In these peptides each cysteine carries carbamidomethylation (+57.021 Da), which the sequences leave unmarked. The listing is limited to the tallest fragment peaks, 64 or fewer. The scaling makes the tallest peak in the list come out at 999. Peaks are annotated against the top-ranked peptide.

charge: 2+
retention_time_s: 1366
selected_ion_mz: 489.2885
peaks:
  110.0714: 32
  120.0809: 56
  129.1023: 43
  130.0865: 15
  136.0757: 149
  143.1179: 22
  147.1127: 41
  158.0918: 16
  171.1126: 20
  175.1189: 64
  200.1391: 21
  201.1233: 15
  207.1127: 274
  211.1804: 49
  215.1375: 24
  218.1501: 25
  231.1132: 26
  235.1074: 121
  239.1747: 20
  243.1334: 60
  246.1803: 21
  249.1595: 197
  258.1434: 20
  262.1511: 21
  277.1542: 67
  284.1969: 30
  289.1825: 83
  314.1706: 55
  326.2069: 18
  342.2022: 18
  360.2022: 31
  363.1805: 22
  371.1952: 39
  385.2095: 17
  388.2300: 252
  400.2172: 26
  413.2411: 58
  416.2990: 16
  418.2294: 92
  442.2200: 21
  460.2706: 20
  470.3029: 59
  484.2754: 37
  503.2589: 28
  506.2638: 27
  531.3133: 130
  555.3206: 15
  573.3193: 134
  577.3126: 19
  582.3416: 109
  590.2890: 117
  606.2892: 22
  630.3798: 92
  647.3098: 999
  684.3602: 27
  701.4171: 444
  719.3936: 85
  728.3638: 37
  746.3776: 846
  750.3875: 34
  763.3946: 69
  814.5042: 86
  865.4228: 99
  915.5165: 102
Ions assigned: y1 147.1127; y2 218.1501; y4 418.2294; y5 531.3133; y6 630.3798; y7 701.4171; y8 814.5042; b2 277.1542; y1-H2O 129.1023; y1-NH3 130.0865; y2-H2O 200.1391; y2-NH3 201.1233; y4-H2O 400.2172; a2 249.1595; int(LAV) 284.1969; int(IEA) 314.1706; int(VIE) 342.2022; int(IEAA) 385.2095; int(AVIE) 413.2411; imm Y 136.0757
Proposed sequence: YLAVIEAAK
Estimated probability: 99%
Error: +3.2 ppm; Backbone bonds with an ion: 7 of 8; Protein match: Clathrin heavy chain (PPAR00522_LOCUS12783, A0A7S0V4E8); Protein positions: 1143-1151; Neutral mass: 976.562 Da

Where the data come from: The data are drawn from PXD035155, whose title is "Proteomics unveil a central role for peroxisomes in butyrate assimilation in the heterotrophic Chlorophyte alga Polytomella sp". This one is from Polytomella sp. SAG 198.80. Sample conditions: strain: SAG 198.80; material: cells; medium: HBP medium with butyrate (1 gC/L); time: exponential growth phase. Proteolysis: trypsin. The experiment used Q Exactive HF as its mass spectrometer.